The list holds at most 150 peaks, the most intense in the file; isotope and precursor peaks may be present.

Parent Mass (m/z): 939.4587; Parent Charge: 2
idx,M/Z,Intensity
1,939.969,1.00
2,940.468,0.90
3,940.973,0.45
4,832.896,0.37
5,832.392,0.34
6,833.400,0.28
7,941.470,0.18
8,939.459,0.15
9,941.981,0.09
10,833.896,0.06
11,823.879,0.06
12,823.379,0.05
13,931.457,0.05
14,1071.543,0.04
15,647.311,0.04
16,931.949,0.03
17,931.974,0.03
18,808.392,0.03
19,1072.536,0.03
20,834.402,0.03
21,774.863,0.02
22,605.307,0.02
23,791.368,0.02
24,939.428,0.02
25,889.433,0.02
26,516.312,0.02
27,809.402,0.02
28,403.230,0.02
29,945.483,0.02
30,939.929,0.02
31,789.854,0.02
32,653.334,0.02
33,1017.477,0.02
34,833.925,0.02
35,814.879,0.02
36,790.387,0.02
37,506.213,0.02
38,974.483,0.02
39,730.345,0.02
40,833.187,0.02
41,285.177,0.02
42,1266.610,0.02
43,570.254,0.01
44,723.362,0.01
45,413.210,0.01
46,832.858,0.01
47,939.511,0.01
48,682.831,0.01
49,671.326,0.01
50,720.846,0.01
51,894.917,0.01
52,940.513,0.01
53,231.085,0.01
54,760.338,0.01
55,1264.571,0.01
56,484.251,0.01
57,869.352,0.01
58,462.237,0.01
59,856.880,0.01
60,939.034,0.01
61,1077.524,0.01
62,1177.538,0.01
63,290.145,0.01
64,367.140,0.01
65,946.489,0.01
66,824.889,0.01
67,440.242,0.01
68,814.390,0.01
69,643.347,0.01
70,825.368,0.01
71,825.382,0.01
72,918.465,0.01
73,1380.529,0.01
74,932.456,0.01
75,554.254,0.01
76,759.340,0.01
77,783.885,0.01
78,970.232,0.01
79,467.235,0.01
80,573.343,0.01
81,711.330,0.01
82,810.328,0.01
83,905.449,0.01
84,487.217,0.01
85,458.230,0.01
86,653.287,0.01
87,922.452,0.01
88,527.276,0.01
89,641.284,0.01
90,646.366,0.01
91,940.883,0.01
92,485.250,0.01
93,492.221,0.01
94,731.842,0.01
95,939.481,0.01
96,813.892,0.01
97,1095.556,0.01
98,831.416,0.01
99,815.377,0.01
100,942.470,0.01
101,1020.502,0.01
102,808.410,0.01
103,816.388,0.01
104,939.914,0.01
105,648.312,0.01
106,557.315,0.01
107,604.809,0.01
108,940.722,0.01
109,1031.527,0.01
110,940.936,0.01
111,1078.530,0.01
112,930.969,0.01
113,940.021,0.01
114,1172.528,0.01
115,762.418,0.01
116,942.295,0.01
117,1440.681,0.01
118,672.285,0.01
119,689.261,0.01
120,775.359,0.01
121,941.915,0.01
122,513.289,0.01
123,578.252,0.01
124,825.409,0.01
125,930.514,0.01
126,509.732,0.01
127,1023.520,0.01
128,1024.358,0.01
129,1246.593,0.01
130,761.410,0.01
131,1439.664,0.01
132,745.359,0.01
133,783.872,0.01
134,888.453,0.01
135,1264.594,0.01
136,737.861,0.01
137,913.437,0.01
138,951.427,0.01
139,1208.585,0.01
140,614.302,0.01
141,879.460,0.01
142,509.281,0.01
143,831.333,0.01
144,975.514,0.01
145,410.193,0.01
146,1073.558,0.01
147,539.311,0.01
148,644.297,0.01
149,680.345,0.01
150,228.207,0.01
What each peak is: 413.21 = y_3+; 440.24 = b_4+; 484.25 = y_4+; 527.28 = b_5+; 614.30 = b_6+; 647.31 = y_5+; 648.31 = y_5+ 13C; 711.33 = y_13-NH3++; 774.86 = y_14-H2O++; 775.36 = y_14-H2O++ 13C; 783.87 = y_14++; 823.38 = y_15-H2O++; 823.88 = y_15-NH3++; 832.39 = y_15++; 832.90 = y_15++ 13C; 833.40 = y_15++ 13C2; 833.90 = y_15++ 13C3; 888.45 = y_7+; 939.46 = precursor++; 945.48 = y_8+; 946.49 = y_8+ 13C; 1246.59 = y_11-H2O+; 1264.59 = y_11+
Possible peptides:
1. TIPQSSSTMGQIYAEHK - 0.99
Mods: none | Molecular formula: C80H128N22O28S | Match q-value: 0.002 | Residues whose order the peaks leave open: T1-I2, S7-M9, Q11-I12, E15-K17
Probably mixed in: TLVQNDHPNSQEILDR, 2+, precursor 939.97. Ions: 290.15 = y_2+; 403.23 = y_3+; 516.31 = y_4+; 808.39 = b_7+; 905.45 = b_8+; 974.48 = y_8+; 1071.54 = y_9+

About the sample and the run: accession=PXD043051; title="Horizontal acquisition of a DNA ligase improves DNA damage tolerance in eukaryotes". Organism: Adineta vaga. Experimental condition: material: whole animal soluble protein extract. The peptides come from proteins digested with trypsin. The peptides were measured on timsTOF Pro.